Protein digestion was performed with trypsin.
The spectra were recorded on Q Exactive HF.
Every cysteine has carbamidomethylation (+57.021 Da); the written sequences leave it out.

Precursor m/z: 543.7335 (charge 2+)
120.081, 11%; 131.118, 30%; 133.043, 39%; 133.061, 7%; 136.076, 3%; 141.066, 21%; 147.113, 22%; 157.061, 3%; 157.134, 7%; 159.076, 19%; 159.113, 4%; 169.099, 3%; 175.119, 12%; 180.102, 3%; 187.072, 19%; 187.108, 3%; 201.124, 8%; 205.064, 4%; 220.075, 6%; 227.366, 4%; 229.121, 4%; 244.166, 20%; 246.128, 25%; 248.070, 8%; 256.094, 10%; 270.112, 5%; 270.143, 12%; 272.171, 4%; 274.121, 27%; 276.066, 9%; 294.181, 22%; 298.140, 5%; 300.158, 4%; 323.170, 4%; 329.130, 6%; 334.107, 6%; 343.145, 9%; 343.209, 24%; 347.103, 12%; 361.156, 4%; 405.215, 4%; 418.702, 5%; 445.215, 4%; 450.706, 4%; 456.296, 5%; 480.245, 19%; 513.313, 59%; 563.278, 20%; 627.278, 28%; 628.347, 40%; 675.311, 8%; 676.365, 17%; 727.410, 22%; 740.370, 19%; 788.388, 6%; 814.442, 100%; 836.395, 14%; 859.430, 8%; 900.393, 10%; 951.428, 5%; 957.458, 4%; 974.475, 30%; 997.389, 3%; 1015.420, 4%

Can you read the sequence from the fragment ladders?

From precursor m/z 543.7335 and charge 2+, the neutral mass comes to 1085.452 Da.

y series, read from the C-terminus, starting from water plus a proton (19.018):
y1 147.113: +128.095 = K
y2 294.181: +147.068 = F
y(n) 480.245: +186.064 = a gap (could be W, or A + D, or E + G, in either order)
y(n) 627.278: +147.033 = M(+15.99)
y(n) 740.370: +113.092 = L/I
y(n) 900.393: +160.023 = C(+57.02)
y(n) 1015.420: +115.027 = D
Delta mass, final y ion to intact peptide (MH+): 71.04 = A

b ladder (N-terminus first), start = proton (1.007):
b(n) 187.072: +186.065 = a gap (could be W, or A + D, or E + G, in either order)
b(n) 347.103: +160.031 = C(+57.02)

Together the steps give ADCLM[+15.9949]<186.064>FK, with each open stretch written as its mass. L = Leu or Ile.

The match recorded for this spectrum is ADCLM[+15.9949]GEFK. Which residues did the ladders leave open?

186.064 = GE (calculated 186.064)
Its calculated mass is 1085.452 Da, and the precursor gives 1085.452.

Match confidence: almost certain, 99%
Identified fragments:
- 120.081: imm. F
- 133.043: imm. C(cam)
- 147.113: y1
- 159.076: a2
- 187.072: b2
- 294.181: y2
- 334.107: internal M[+15.9949]GE
- 347.103: b3
- 405.215: y3-H2O
- 418.702: y7-CH4SO 2+
- 450.706: y7 2+
- 480.245: y4
- 627.278: y5
- 676.365: y6-CH4SO
- 740.370: y6
- 836.395: y7-CH4SO
- 900.393: y7
- 951.428: y8-CH4SO
- 1015.420: y8
Apparently also in the isolation window: ICSVDGIPAR, charge 2, m/z 544.28; its peaks: y1 175.119, b2 274.121, y3 343.209, b3 361.156, y4 456.296, y5 513.313, y7 727.410, y8 814.442, y9 974.475